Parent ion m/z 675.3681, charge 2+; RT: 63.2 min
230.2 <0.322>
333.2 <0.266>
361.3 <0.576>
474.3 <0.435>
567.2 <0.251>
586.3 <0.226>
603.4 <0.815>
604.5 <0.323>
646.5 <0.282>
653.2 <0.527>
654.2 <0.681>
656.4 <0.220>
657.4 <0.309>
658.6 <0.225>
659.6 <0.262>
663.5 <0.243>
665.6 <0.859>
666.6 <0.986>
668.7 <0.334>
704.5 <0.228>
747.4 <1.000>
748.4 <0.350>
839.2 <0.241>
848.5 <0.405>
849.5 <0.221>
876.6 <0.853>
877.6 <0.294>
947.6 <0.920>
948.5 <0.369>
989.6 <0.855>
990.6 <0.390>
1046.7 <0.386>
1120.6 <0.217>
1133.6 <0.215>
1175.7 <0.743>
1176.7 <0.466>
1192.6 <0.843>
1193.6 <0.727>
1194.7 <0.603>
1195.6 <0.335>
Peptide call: [+229.1629]-MIETSGVVER, 99%
PTMs: a TMT 6/10/11-plex tag on the N-terminus
Monoisotopic mass: 1348.7223 Da
Bonds covered: 8 of 9
Organism: Synechococcus elongatus
Precursor neutral mass: 1348.722 Da
Labelled peaks:
230.2 <0.322> [?]
333.2 <0.266> [a1]
361.3 <0.576> [b1]
474.3 <0.435> [b2]
567.2 <0.251> [?]
586.3 <0.226> [?]
603.4 <0.815> [b3]
604.5 <0.323> [b3 iso1]
646.5 <0.282> [y6]
653.2 <0.527> [?]
654.2 <0.681> [?]
656.4 <0.220> [?]
657.4 <0.309> [?]
658.6 <0.225> [?]
659.6 <0.262> [?]
663.5 <0.243> [?]
665.6 <0.859> [?]
666.6 <0.986> [parent-18(2+)]
668.7 <0.334> [?]
704.5 <0.228> [b4]
747.4 <1.000> [y7]
748.4 <0.350> [y7 iso1]
839.2 <0.241> [?]
848.5 <0.405> [b6]
849.5 <0.221> [b6 iso1]
876.6 <0.853> [y8]
877.6 <0.294> [y8 iso1]
947.6 <0.920> [b7]
948.5 <0.369> [b7 iso1]
989.6 <0.855> [y9]
990.6 <0.390> [y9 iso1]
1046.7 <0.386> [b8]
1120.6 <0.217> [?]
1133.6 <0.215> [?]
1175.7 <0.743> [b9]
1176.7 <0.466> [b9 iso1]
1192.6 <0.843> [?]
1193.6 <0.727> [?]
1194.7 <0.603> [?]
1195.6 <0.335> [?]

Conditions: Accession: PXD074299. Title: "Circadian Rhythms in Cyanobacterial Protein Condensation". The material is from Synechococcus elongatus PCC 7942 = FACHB-805. Conditions of this sample: strain: PCC 7942; time: dawn; extract: soluble supernatant fraction. The digest was prepared with trypsin. Spectra were recorded on Orbitrap Fusion Lumos using CID fragmentation. Low-resolution MS/MS; allow 0.5 m/z on fragment masses.